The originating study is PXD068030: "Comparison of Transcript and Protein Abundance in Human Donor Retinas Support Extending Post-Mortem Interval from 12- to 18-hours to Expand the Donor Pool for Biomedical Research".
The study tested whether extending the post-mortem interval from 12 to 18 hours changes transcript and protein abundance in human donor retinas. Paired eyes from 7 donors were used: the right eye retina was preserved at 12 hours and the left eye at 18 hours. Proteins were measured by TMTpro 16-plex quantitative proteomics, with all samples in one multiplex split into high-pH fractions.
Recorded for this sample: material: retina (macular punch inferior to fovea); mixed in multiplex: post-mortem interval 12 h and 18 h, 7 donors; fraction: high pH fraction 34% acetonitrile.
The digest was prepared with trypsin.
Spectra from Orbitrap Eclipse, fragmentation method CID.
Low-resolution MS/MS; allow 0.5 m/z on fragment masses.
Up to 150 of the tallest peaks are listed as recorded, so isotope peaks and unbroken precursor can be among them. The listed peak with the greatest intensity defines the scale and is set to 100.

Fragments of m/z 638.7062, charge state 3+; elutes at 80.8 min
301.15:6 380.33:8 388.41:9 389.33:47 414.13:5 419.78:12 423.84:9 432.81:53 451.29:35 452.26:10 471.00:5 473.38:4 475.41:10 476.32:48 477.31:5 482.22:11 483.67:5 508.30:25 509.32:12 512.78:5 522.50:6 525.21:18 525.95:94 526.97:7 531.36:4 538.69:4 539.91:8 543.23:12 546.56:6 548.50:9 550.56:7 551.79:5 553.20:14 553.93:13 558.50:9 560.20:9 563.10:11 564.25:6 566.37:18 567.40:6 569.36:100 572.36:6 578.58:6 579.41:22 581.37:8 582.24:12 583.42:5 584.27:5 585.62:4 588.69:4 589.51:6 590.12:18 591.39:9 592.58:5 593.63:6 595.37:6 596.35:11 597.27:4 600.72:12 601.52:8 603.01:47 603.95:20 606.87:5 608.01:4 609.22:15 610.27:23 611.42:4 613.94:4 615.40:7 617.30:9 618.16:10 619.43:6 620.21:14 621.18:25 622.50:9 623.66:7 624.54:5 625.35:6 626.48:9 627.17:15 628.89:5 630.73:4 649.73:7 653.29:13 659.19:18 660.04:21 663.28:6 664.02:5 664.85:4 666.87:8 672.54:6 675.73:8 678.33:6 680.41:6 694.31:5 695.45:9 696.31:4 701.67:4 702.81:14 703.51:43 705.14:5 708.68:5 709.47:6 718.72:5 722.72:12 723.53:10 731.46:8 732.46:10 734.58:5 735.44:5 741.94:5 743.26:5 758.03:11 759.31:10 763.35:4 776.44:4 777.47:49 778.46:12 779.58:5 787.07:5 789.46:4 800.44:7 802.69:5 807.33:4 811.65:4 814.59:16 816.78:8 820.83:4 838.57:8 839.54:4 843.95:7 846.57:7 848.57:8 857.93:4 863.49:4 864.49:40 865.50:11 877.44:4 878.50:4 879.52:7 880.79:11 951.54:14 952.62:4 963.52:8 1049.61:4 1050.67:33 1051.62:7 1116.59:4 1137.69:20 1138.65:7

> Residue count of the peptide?
Length: 11 residues.

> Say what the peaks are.
389.33 -> y4++, 432.81 -> y5++, 451.29 -> y1, 452.26 -> y1 13C, 476.32 -> b5++, 482.22 -> y6++, 525.95 -> b6++, 566.37 -> y2, 567.40 -> y2 13C, 569.36 -> b7++, 618.16 -> b8++, 680.41 -> y3, 732.46 -> b10++, 777.47 -> y4, 778.46 -> y4 13C, 838.57 -> b4, 839.54 -> b4 13C, 864.49 -> y5, 865.50 -> y5 13C, 951.54 -> b5, 952.62 -> b5 13C, 963.52 -> y6, 1050.67 -> b6, 1051.62 -> b6 13C, 1137.69 -> b7, 1138.65 -> b7 13C

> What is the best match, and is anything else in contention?
[TMTpro]-C[Carbamidomethyl]FILLVSPNDK[TMTpro]
ID confidence: firm, 99%
Alternative assignments: none